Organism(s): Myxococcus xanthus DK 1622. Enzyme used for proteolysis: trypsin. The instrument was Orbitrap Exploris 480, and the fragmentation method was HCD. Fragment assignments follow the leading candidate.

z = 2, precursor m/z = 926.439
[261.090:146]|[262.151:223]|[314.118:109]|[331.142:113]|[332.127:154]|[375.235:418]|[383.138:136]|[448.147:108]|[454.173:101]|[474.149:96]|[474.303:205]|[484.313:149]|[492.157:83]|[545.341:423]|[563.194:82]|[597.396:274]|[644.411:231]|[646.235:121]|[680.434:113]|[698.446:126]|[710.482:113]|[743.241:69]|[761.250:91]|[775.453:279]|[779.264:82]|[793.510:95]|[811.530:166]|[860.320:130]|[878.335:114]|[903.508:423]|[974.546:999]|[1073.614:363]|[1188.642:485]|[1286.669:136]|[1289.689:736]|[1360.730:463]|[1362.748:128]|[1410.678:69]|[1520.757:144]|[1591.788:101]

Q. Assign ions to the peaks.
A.
  262.151 y_2
  375.235 y_3
  474.303 y_4
  545.341 y_5
  644.411 y_6
  775.453 y_7
  903.508 y_8
  974.546 y_9
  1073.614 y_10
  1188.642 y_11
  1289.689 y_12
  1360.730 y_13
  1520.757 y_14
  1591.788 y_15
  261.090 b_2
  332.127 b_3
  492.157 b_4
  563.194 b_5
  779.264 b_7
  878.335 b_8
  314.118 b_3-H2O
  474.149 b_4-H2O
  646.235 b_6-H2O
  860.320 b_8-H2O
  331.142 int AQM
  448.147 int C(+57.02)ATD

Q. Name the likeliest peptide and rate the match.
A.
* EMAC(+57.02)ATDVAQMVAVLSR (confidence 0.99)

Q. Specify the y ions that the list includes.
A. y2, y3, y4, y5, y6, y7, y8, y9, y10, y11, y12, y13, y14 and y15.

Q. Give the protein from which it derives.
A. M18 family aminopeptidase (MXAN_2382, Q1D9S1), residues 430 to 446.

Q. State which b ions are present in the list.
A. b2, b3, b4, b5, b7 and b8.

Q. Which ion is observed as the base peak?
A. Peak at m/z 974.546, assigned y_9: the last 9 residues (AQMVAVLSR), charge 1+.